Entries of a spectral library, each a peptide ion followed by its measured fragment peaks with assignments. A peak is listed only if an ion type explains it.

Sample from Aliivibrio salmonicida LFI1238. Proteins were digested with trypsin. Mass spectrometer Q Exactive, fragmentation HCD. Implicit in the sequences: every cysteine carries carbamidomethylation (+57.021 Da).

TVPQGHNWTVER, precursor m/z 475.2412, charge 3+
101.071[14] = imm. Q
110.072[17] = imm. H
158.092[3] = y1-NH3
159.092[7] = imm. W
167.093[3] = internal-GH-CO
173.128[100] = a2
175.119[18] = y1
195.087[7] = internal-GH
198.124[6] = internal-PQ-CO
201.123[16] = b2
226.118[12] = internal-PQ
283.140[4] = internal-PQG
304.161[4] = y2
403.229[7] = y3
408.535[7] = y10+++
420.199[4] = internal-PQGH
471.235[3] = y7++
499.743[4] = y8++
504.278[16] = y4
534.242[3] = internal-PQGHN
554.766[6] = y9-H2O++
555.263[8] = y9-NH3++
563.774[4] = y9++
603.292[3] = b6-NH3
603.787[3] = y10-NH3++
612.299[19] = y10++
690.356[8] = y5
804.400[9] = y6
998.479[12] = y8
P(correct): 0.99

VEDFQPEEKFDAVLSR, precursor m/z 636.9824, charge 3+
175.119[17] = y1
199.108[18] = internal-PE-CO
201.123[100] = a2
227.066[6] = internal-ED-H2O
227.102[28] = internal-PE
229.118[55] = b2
235.107[50] = internal-DF-CO
240.134[17] = internal-EK-H2O
245.077[20] = internal-ED
245.124[5] = y2-NH3
258.145[5] = internal-EK
262.151[13] = y2
263.102[24] = internal-DF
276.134[19] = internal-FQ
338.134[5] = internal-PEE-H2O
344.145[33] = b3
356.144[24] = internal-PEE
358.208[4] = y3-NH3
374.134[9] = internal-EDF-H2O
375.235[18] = y3
391.161[16] = internal-DFQ
392.145[6] = internal-EDF
468.269[6] = y8++
474.303[12] = y4
484.239[9] = internal-PEEK
532.790[6] = y9++
545.340[50] = y5
588.306[6] = y10-H2O++
645.837[76] = y11++
660.367[31] = y6
700.860[21] = y12-H2O++
701.357[34] = y12-NH3++
746.337[5] = internal-PEEKFD
783.399[5] = y13++
783.900[6] = y13++ isotope
807.435[49] = y7
840.914[15] = y14++
841.415[19] = y14++ isotope
896.929[6] = y15-NH3++
905.435[11] = y15++
935.530[25] = y8
1064.573[22] = y9
1193.615[8] = y10
1194.619[9] = y10 isotope
1273.647[4] = y11-NH3
1290.668[78] = y11
P(correct): 0.99

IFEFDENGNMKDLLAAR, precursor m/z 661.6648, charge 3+
175.119[26] = y1
201.124[13] = internal-DL-CO
229.119[12] = internal-DL
233.165[100] = a2
244.093[7] = internal-EN
245.077[15] = internal-DE
246.156[13] = y2
249.123[31] = internal-FE-CO
259.108[9] = internal-FE-H2O
261.160[33] = b2
263.103[9] = internal-FD
277.118[22] = internal-FE
317.193[27] = y3
342.202[7] = internal-DLL
390.202[6] = b3
430.277[18] = y4
543.362[32] = y5
544.798[9] = y10++
601.819[14] = y11++
657.335[8] = y12-H2O++
658.389[30] = y6
666.341[16] = y12++
723.854[21] = y13++
786.483[18] = y7
797.388[27] = y14++
852.904[14] = y15-H2O++
861.909[28] = y15++
917.524[13] = y8
935.444[10] = y16++
935.945[14] = y16++ isotope
1031.568[8] = y9
1088.588[18] = y10
1202.633[12] = y11
P(correct): 0.90

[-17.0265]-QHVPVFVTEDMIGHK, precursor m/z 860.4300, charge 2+
120.081[3] = imm. F
129.102[4] = y1-H2O
130.087[1] = y1-NH3
147.113[2] = y1
169.134[16] = internal-VP-CO
195.088[4] = internal-GH
197.129[12] = internal-VP
219.149[2] = internal-VF-CO
221.103[18] = a2
247.144[1] = internal-VF
249.098[100] = b2
266.161[2] = y2-H2O
284.172[3] = y2
320.172[9] = a3
323.183[1] = y3-H2O
341.194[7] = y3
344.197[10] = internal-PVF
346.124[1] = internal-TED
348.167[34] = b3
443.266[3] = internal-VPVF
445.220[3] = b4
454.277[3] = y4
516.293[4] = a5
544.287[6] = b5
585.318[4] = y5
588.790[1] = y10++
686.850[2] = y12++
691.356[2] = b6
700.343[2] = y6
829.388[2] = y7
912.421[2] = y8-H2O
930.435[9] = y8
1029.504[7] = y9
1158.559[1] = y10-H2O
1176.573[10] = y10
1275.641[2] = y11
1354.687[2] = y12-H2O
1372.695[17] = y12
P(correct): 0.99

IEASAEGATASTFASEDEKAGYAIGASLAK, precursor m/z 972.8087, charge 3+
201.087[15] = internal-EA
212.103[19] = internal-ASA-H2O
215.139[62] = a2
218.150[16] = y2
230.113[8] = internal-ASA
243.134[100] = b2
258.108[9] = internal-AEG
270.108[16] = internal-EAS-H2O
288.119[15] = internal-EAS
314.171[31] = b3
331.233[9] = y3
359.155[19] = internal-EASA
383.192[18] = b4-H2O
401.202[11] = b4
418.266[19] = y4
444.246[5] = a5
454.231[6] = b5-H2O
472.244[5] = b5
546.324[41] = y6
659.408[16] = y7
730.445[17] = y8
893.508[6] = y9
914.457[6] = y18++
950.530[26] = y10
964.983[7] = y19++
1008.499[19] = y20++
1021.567[26] = y11
1044.018[14] = y21++
1094.542[23] = y22++
1130.061[8] = y23++
1130.562[13] = y23++ isotope
1149.663[10] = y12
1150.067[5] = y24-NH3++
1158.571[28] = y24++
1214.086[7] = y25-H2O++
1223.092[16] = y25++
1258.611[8] = y26++
1278.704[16] = y13
1302.128[9] = y27++
1329.140[5] = y28-NH3++
1337.647[8] = y28++
1393.738[11] = y14
1522.773[8] = y15
1609.806[22] = y16
1680.843[18] = y17
1827.911[11] = y18
2015.992[7] = y20
P(correct): 0.99

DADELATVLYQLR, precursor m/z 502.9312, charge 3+
136.076[47] = imm. Y
155.081[4] = internal-AT-H2O
158.092[9] = y1-NH3
159.076[63] = a2
173.092[4] = internal-AT
173.128[16] = internal-TV-CO
175.119[32] = y1
183.113[6] = internal-TV-H2O
185.165[9] = internal-VL-CO
187.071[41] = b2
201.123[11] = internal-TV
213.160[5] = internal-VL
215.139[6] = internal-EL-CO
217.082[10] = internal-DE-CO
243.133[5] = internal-EL
245.076[34] = internal-DE
271.176[8] = y2-NH3
288.203[14] = y2
292.129[10] = internal-YQ
302.098[18] = b3
316.114[8] = internal-ADE
358.160[17] = internal-DEL
399.233[7] = y3-NH3
405.213[4] = internal-LYQ
416.261[33] = y3
429.197[5] = internal-ADEL
431.140[18] = b4
516.229[5] = a5
526.213[4] = b5-H2O
544.224[12] = b5
562.298[5] = y4-NH3
579.324[100] = y4
615.258[4] = b6
692.408[67] = y5
698.298[9] = b7-H2O
716.308[4] = b7
791.477[15] = y6
892.525[9] = y7
945.547[4] = y8-H2O
963.561[6] = y8
P(correct): 0.99